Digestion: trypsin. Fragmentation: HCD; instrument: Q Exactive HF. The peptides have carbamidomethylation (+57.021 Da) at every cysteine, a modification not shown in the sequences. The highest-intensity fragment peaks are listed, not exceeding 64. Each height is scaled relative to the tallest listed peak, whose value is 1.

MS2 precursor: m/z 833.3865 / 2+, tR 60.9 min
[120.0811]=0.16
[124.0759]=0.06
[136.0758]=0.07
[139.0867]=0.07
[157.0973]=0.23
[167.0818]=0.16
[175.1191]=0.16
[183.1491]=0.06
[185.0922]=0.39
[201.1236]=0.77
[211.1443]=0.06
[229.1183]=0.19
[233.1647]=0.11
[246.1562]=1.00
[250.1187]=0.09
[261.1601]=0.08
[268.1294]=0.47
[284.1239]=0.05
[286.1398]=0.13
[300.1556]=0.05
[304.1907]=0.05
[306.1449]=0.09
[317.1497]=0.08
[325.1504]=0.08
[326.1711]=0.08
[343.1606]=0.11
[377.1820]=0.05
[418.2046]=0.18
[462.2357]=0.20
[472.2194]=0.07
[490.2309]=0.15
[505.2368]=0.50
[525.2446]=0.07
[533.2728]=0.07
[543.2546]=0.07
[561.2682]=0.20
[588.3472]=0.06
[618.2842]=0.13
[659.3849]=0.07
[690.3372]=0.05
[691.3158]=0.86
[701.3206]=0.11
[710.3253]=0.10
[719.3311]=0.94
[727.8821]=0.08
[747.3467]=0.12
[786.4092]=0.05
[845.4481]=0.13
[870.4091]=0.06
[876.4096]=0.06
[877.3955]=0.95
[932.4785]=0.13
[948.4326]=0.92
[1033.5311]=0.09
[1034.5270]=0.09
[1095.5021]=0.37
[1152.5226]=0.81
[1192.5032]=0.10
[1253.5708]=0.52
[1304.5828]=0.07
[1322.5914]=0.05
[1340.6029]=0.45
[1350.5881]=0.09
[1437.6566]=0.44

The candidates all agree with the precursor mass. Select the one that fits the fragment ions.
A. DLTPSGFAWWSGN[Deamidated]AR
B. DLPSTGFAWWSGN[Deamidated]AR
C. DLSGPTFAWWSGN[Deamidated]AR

DLPSTGFAWWSGN[Deamidated]AR, candidate B.

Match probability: 0.99
Fragment annotation: 120.08 = immonium F; 157.10 = PS-CO internal; 167.08 = PS-H2O internal; 175.12 = y(1)+; 183.15 = LP-CO internal; 185.09 = PS internal; 201.12 = a(2)+; 211.14 = LP internal; 229.12 = b(2)+; 246.16 = y(2)+; 268.13 = PST-H2O internal; 286.14 = PST internal; 306.14 = TGF internal; 326.17 = b(3)+; 343.16 = PSTG internal; 377.18 = TGFA internal; 418.20 = y(4)+; 490.23 = PSTGF internal; 505.24 = y(5)+; 561.27 = PSTGFA internal; 618.28 = y(11)-H2O++; 691.32 = y(6)+; 710.33 = y(13)-H2O++; 719.33 = y(13)++; 877.40 = y(7)+; 948.43 = y(8)+; 1095.50 = y(9)+; 1152.52 = y(10)+; 1253.57 = y(11)+; 1322.59 = y(12)-H2O+; 1340.60 = y(12)+; 1437.66 = y(13)+